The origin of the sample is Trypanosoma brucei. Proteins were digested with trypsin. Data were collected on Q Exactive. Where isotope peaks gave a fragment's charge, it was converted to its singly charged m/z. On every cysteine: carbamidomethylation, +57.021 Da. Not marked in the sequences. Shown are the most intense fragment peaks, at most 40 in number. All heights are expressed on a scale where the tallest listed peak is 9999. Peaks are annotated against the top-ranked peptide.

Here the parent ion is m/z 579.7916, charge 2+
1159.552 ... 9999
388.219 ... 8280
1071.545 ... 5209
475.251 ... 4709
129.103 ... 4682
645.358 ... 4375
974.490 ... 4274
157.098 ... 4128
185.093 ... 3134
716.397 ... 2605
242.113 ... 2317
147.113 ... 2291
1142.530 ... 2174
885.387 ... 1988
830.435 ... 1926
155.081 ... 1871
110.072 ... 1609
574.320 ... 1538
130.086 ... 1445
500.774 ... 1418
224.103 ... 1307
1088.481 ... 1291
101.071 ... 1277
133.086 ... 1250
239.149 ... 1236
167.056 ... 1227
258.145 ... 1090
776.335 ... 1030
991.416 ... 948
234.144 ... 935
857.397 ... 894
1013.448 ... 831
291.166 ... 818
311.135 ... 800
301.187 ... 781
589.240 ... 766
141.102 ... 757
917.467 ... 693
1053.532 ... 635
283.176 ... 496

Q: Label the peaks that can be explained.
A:
m/z 147.113: y1+
m/z 234.144: y2+
m/z 291.166: y3+
m/z 388.219: y4+
m/z 475.251: y5+
m/z 574.320: y6+
m/z 645.358: y7+
m/z 716.397: y8+
m/z 830.435: y9+
m/z 917.467: y10+
m/z 974.490: y11+
m/z 1071.545: y12+
m/z 185.093: b2+
m/z 242.113: b3+
m/z 129.103: y1-H2O+
m/z 130.086: y1-NH3+
m/z 1053.532: y12-H2O+
m/z 224.103: b3-H2O+
m/z 311.135: b4-H2O+
m/z 157.098: a2+
m/z 155.081: internal-PG
m/z 258.145: internal-AVS

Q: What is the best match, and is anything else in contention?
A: SPGSNAAVSPGSK, probability 0.99

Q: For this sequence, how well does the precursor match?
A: Calc. m/z 579.7911, error +0.8 ppm.

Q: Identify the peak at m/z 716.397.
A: At m/z 716.397: y8+, corresponding to the last 8 residues (AAVSPGSK), charge 1+.

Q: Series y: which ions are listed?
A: y1, y2, y3, y4, y5, y6, y7, y8, y9, y10, y11 and y12.